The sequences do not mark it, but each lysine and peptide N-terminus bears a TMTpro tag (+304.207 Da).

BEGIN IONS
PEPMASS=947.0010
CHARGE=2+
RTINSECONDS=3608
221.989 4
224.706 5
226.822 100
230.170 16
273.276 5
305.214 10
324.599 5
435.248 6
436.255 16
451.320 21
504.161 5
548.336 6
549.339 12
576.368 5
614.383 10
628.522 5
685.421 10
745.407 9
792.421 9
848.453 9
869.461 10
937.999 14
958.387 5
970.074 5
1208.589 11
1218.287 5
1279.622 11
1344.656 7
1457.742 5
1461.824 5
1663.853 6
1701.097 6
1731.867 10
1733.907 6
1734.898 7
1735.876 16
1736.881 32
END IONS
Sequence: MLGGEGTEEAYK, probability 99%
Modifications: only the fixed ones; Chemical formula: C70[13C]14H135N15[15N]4O27S; Monoisotopic mass: 1891.9847 Da; Error: +1.5 ppm; Explained intensity: 32%; Bonds covered: 6 of 11; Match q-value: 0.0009; Protein's organism: Bdellovibrio bacteriovorus; Order taken from the database: G3-E5, G6-E9
Annotation: {"tag ion": 305.214, "b(1)": 436.255, "y(1)": 451.320, "b(2)": 549.339, "y(2)": 614.383, "y(3)": 685.421, "b(5)": 792.421, "precursor-H2O^2": 937.999, "b(9)": 1208.589, "b(10)": 1279.622, "y(10)": 1344.656, "y(11)": 1457.742}

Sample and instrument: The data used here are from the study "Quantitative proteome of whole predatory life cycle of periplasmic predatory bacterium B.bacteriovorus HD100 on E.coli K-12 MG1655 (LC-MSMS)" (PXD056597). Origin (species): Bdellovibrio bacteriovorus HD100. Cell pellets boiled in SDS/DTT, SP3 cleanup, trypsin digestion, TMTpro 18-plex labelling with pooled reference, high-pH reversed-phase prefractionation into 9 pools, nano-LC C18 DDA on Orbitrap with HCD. Experimental condition: strain: HD100 and K-12 MG1655; material: cell pellet; genotype: wild type; medium: Ca/HEPES buffer. Protein cleavage by trypsin. Acquisition was done on Orbitrap Fusion Lumos.